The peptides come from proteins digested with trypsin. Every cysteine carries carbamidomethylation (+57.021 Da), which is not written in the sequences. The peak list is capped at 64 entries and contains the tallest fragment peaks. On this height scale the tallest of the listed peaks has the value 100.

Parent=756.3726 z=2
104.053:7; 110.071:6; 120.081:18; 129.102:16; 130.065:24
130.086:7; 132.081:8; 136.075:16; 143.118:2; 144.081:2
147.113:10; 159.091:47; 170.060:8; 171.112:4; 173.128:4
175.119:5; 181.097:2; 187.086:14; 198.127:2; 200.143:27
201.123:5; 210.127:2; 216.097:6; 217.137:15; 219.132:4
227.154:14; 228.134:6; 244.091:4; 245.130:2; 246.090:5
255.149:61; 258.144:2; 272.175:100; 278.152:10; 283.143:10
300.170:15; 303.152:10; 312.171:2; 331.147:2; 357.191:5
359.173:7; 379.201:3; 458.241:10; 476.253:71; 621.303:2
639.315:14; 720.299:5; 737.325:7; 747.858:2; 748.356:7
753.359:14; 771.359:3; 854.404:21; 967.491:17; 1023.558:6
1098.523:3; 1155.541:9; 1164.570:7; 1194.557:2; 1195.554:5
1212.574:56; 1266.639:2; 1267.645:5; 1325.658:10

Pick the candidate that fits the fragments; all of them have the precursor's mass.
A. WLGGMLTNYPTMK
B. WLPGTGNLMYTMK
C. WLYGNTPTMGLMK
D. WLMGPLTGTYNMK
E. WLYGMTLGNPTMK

A, sequence WLGGMLTNYPTMK. Matched ions (b and y): 14 for A, 6 for B, 5 for C, 5 for D and 7 for E.

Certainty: 99%
Labelled peaks: y1 (147.113), y2 (278.152), y3 (379.201), y4 (476.253), y5 (639.315), y6 (753.359), y7 (854.404), y8 (967.491), y9 (1098.523), y10 (1155.541), y11 (1212.574), y12 (1325.658), b2 (300.170), b3 (357.191), y1-H2O (129.102), y1-NH3 (130.086), y4-H2O (458.241), y5-H2O (621.303), y11-H2O (1194.557), y11-NH3 (1195.554), a2 (272.175), p-NH3²⁺ (747.858), internal-LG-CO (143.118), internal-LG (171.112), internal-TN (216.097), internal-ML-CO (217.137), internal-LGG (228.134), internal-ML (245.130), internal-GGM (246.090), internal-LGGM (359.173), M immonium (104.053), Y immonium (136.075), W immonium (159.091)